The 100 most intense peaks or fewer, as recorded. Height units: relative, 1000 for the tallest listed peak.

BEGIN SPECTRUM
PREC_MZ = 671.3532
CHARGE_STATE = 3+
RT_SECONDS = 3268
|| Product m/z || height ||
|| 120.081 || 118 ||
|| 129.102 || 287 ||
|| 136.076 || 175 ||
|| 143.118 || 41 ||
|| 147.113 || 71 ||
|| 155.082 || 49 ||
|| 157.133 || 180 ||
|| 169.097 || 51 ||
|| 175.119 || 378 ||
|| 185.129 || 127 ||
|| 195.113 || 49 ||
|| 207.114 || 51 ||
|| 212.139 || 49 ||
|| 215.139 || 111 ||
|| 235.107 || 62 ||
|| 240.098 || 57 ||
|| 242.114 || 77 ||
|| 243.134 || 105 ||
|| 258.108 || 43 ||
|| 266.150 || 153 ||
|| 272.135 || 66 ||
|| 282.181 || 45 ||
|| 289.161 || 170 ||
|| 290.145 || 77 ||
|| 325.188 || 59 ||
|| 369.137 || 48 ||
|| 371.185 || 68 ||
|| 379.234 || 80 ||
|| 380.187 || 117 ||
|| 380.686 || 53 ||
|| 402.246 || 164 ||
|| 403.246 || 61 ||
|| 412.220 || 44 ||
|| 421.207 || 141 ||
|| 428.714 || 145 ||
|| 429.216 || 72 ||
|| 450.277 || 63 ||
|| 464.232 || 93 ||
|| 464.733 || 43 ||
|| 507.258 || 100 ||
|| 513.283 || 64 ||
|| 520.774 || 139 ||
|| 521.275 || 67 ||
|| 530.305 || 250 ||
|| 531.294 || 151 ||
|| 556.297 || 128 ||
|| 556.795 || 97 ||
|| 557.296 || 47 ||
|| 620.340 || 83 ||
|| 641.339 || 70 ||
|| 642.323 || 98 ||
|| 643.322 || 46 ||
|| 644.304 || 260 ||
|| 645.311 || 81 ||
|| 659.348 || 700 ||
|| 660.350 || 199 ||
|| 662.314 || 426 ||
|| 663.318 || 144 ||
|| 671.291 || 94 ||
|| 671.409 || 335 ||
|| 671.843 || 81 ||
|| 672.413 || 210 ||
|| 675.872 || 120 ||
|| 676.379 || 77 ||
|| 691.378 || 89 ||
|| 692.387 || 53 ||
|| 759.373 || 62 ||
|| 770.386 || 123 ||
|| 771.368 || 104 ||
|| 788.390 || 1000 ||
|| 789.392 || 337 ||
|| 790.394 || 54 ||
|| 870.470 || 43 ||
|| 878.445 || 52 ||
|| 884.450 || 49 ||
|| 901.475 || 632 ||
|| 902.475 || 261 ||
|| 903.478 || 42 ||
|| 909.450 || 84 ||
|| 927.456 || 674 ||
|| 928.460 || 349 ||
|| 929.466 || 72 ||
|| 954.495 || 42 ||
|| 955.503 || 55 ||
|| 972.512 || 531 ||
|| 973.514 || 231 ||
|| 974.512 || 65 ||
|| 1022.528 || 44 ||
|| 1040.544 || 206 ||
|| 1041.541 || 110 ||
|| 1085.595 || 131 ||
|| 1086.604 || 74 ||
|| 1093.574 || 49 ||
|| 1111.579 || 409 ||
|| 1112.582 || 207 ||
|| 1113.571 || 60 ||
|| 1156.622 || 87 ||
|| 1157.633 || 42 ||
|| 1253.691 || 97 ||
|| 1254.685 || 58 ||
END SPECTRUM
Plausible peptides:
  KYEPGSPPALALEQ[Deamidated]QINR: 65%
  KYEPGSPPALALEQQ[Deamidated]INR: 35%
Peak assignments under the best match: 175.119: y1 +R, 289.161: y2 +N, 402.246: y3 +I, 530.305: y4 +Q, 659.348: y5 +Q[Deamidated], 788.390: y6 +E, 901.475: y7 +L, 972.512: y8 +A, 1085.595: y9 +L, 1156.622: y10 +A, 1253.691: y11 +P, 675.872: y12(2+) +P, 421.207: b3 +KYE, 662.314: b6 +PGS, 759.373: b7 +P, 380.187: b7(2+), 428.714: b8(2+) +P, 927.456: b9 +A, 464.232: b9(2+), 1040.544: b10 +L, 520.774: b10(2+), 1111.579: b11 +A, 556.297: b11(2+), 272.135: y2-NH3, 513.283: y4-NH3, 642.323: y5-NH3, 770.386: y6-H2O, 771.368: y6-NH3, 884.450: y7-NH3, 954.495: y8-H2O, 644.304: b6-H2O, 371.185: b7-H2O(2+), 909.450: b9-H2O, 1022.528: b10-H2O, 1093.574: b11-H2O, 155.082: internal-PG, 157.133: internal-AL-CO, 169.097: internal-PA, 185.129: internal-AL, 195.113: internal-PP, 215.139: internal-LE-CO, 242.114: internal-PGS, 243.134: internal-LE, 258.108: internal-Q[Deamidated]Q, 266.150: internal-PPA, 282.181: internal-PAL, 379.234: internal-PPAL, 507.258: internal-PGSPPA, 136.076: imm. Y, 380.686: b7(2+) isotope, 403.246: y3 isotope, 429.216: b8(2+) isotope, 464.733: b9(2+) isotope, 521.275: b10(2+) isotope, 556.795: b11(2+) isotope, 557.296: b11(2+) 2nd isotope, 643.322: y5-NH3 isotope, 645.311: b6-H2O isotope, 660.350: y5 isotope, 663.318: b6 isotope, 676.379: y12(2+) isotope, 789.392: y6 isotope, 790.394: y6 2nd isotope, 902.475: y7 isotope, 903.478: y7 2nd isotope, 928.460: b9 isotope, 929.466: b9 2nd isotope, 973.514: y8 isotope, 974.512: y8 2nd isotope, 1041.541: b10 isotope, 1086.604: y9 isotope, 1112.582: b11 isotope, 1157.633: y10 isotope, 1254.685: y11 isotope

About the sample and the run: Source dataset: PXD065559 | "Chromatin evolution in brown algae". Nuclei isolation and acid extraction of histones, TCA precipitation, short run on 14% SDS-PAGE, in-gel trypsin digestion; nanoLC-MS/MS on C18 with Orbitrap Astral (DDA, HCD) or Orbitrap Exploris 480. Conditions of this sample: organism: Undaria pinnatifida; medium: Provasoli enriched seawater; extract: acid-extracted histones, in-gel trypsin digest; method: Orbitrap Astral, data-dependent acquisition. The sample was digested using trypsin. Fragmentation was done with HCD.